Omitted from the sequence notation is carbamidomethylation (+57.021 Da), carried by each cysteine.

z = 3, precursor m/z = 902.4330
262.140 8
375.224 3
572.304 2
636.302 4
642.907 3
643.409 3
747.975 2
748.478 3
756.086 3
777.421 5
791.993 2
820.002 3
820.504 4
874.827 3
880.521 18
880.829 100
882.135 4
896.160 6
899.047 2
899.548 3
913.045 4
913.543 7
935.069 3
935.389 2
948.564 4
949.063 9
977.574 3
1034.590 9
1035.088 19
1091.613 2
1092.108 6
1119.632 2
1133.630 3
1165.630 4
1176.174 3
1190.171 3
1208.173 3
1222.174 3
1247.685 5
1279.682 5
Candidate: none found

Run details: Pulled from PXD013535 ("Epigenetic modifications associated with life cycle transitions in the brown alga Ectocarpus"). Organism: Ectocarpus siliculosus. Conditions of this sample: strain: Ec32; material: histones from isolated nuclei; extract: acid-extracted histones, SDS-PAGE gel band, protease digest. Peptides were produced with trypsin as the protease. The fragmentation method was HCD, and the measurements were made on Q Exactive HF-X.